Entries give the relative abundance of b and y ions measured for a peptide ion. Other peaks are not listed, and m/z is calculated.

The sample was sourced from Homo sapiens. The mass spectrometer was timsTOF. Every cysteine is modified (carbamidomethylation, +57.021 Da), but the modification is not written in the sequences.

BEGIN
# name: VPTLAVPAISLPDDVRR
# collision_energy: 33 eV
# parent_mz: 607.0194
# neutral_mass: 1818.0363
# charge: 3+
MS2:
761.441|100 (y14 2+)
619.846|75 (y11 2+)
545.315|71 (y4)
811.965|60 (y15 2+)
379.201|55 (y6 2+)
430.288|54 (y3)
704.899|48 (y13 2+)
435.743|47 (y7 2+)
298.176|46 (b3)
669.380|45 (y12 2+)
757.395|44 (y6)
860.491|44 (y16 2+)
482.297|43 (b5)
197.128|40 (b2)
535.801|37 (y9 2+)
957.511|30 (y8)
411.260|13 (b4)
1238.685|12 (y11)
571.320|11 (y10 2+)
870.479|5 (y7)
END

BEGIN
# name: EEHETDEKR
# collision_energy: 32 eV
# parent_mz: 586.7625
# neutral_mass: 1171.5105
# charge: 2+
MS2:
648.331|100 (y5)
303.214|97 (y2)
432.257|81 (y3)
777.374|78 (y6)
525.194|74 (b4)
396.151|67 (b3)
914.433|43 (y7)
998.406|21 (b8)
870.311|19 (b7)
END

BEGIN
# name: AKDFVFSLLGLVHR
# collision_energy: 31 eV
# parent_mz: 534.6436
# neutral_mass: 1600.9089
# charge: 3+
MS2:
524.330|100 (y4)
581.352|93 (y5)
411.246|76 (y3)
694.436|73 (y6)
795.404|54 (b7)
894.552|41 (y8)
708.372|34 (b6)
1041.620|26 (y9)
807.520|19 (y7)
END

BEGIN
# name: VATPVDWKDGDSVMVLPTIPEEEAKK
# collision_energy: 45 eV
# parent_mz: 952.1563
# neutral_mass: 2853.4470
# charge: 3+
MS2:
830.425|100 (y7)
800.887|83 (b15 2+)
627.851|80 (y11 2+)
571.309|76 (y10 2+)
1044.557|76 (y9)
1141.610|76 (y10)
685.833|71 (b13 2+)
751.353|68 (b14 2+)
733.373|66 (y6)
677.385|58 (y12 2+)
1271.590|53 (b12)
346.245|47 (y3)
769.388|42 (b7)
583.309|41 (b6)
1254.694|38 (y11)
1069.531|36 (b10)
468.282|34 (b5)
1484.803|34 (y13)
1136.580|25 (y20 2+)
1184.558|23 (b11)
943.509|21 (y8)
272.160|18 (b3)
END

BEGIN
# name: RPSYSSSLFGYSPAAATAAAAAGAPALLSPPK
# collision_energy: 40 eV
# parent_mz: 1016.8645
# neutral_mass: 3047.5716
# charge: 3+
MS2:
872.420|100 (b17 2+)
810.459|75 (y19 2+)
1014.495|70 (b21 2+)
1050.013|68 (b22 2+)
341.218|61 (y3)
786.378|60 (b15 2+)
943.458|59 (b19 2+)
1114.043|59 (b24 2+)
822.508|58 (y8)
878.437|48 (b8)
978.976|46 (b20 2+)
821.897|44 (b16 2+)
750.859|41 (b14 2+)
950.567|39 (y10)
1332.622|39 (b12)
893.545|34 (y9)
1305.753|34 (y15)
678.321|31 (b6)
1163.678|31 (y13)
1078.524|27 (b23 2+)
1092.641|25 (y12)
1025.505|20 (b9)
1021.604|8 (y11)
1234.715|7 (y14)
END

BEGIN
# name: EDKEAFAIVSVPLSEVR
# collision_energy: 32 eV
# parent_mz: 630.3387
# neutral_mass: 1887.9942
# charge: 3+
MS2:
350.703|100 (y6 2+)
493.287|73 (y9 2+)
791.357|69 (b7)
700.399|66 (y6)
985.568|63 (y9)
502.214|61 (b4)
490.262|59 (y4)
595.309|53 (b11 2+)
904.441|52 (b8)
452.724|51 (b8 2+)
274.187|43 (y2)
700.377|42 (b13 2+)
799.467|41 (y7)
886.499|40 (y8)
720.320|31 (b6)
603.346|23 (y5)
END

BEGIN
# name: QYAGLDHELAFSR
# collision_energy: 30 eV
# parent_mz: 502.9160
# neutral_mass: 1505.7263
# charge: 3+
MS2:
722.383|100 (y6)
480.257|85 (y4)
430.225|80 (y7 2+)
572.791|79 (y10 2+)
593.341|66 (y5)
544.280|66 (y9 2+)
262.151|55 (y2)
859.442|49 (y7)
608.309|44 (y11 2+)
487.738|41 (y8 2+)
409.219|36 (y3)
974.469|30 (y8)
END

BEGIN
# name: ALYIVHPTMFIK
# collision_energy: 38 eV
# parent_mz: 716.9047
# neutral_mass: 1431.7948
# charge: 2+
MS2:
348.192|100 (b3)
461.276|52 (b4)
639.353|52 (y5)
560.344|47 (b5)
1026.544|39 (b9)
873.465|38 (y7)
1085.618|38 (y9)
260.197|36 (y2)
1248.681|36 (y10)
736.406|31 (y6)
972.534|29 (y8)
697.403|26 (b6)
538.306|24 (y4)
1286.697|18 (b11)
895.504|16 (b8)
1173.613|6 (b10)
END

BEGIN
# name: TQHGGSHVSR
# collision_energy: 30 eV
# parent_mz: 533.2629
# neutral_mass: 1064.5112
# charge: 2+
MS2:
568.247|100 (b6)
705.306|74 (b7)
230.114|58 (b2)
642.332|58 (y6)
498.278|51 (y4)
836.412|45 (y8)
367.172|36 (b3)
699.353|29 (y7)
891.407|8 (b9)
END

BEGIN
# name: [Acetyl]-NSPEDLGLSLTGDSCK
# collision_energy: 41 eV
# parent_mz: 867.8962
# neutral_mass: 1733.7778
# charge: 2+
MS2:
867.388|100 (y8)
755.321|97 (b7)
868.405|86 (b8)
585.215|72 (b5)
698.299|71 (b6)
667.272|64 (y6)
955.437|50 (b9)
780.356|49 (y7)
1037.493|48 (y10)
1068.521|12 (b10)
END

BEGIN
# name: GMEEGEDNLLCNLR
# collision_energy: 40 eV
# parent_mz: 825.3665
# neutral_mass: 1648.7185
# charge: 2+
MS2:
562.277|100 (y4)
675.361|71 (y5)
788.445|41 (y6)
1203.579|39 (y10)
902.488|31 (y7)
402.246|29 (y3)
1017.515|24 (y8)
1146.557|19 (y9)
1332.621|19 (y11)
975.372|18 (b9)
END

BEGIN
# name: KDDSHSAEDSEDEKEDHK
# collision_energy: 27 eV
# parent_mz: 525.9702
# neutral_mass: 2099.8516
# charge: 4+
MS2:
335.643|100 (b6 2+)
399.199|82 (y3)
656.336|66 (y5)
716.297|62 (y12 2+)
450.707|48 (y7 2+)
759.813|42 (y13 2+)
284.172|41 (y2)
785.379|40 (y6)
670.279|39 (b6)
515.228|38 (y8 2+)
558.744|38 (y9 2+)
828.343|38 (y14 2+)
601.234|36 (b11 2+)
528.241|33 (y4)
393.193|33 (y6 2+)
741.316|30 (b7)
658.747|24 (b12 2+)
870.359|23 (b8)
END

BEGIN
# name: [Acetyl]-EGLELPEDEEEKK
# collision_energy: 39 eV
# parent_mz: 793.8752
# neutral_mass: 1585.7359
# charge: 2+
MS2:
1003.458|100 (y8)
1116.542|16 (y9)
777.362|15 (y6)
533.293|12 (y4)
275.208|11 (y2)
662.336|9 (y5)
1358.669|7 (y11)
681.345|7 (b6)
404.250|6 (y3)
584.293|6 (b5)
1245.584|5 (y10)
1183.500|5 (b10)
906.405|1 (y7)
END

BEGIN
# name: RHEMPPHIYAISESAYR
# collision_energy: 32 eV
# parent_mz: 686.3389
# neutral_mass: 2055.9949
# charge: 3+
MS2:
443.211|100 (b7 2+)
581.285|42 (b9 2+)
499.753|39 (b8 2+)
885.415|32 (b7)
554.250|31 (b4)
896.447|22 (y8)
651.303|21 (b5)
825.410|21 (y7)
616.803|19 (b10 2+)
712.326|17 (y6)
326.155|4 (b5 2+)
END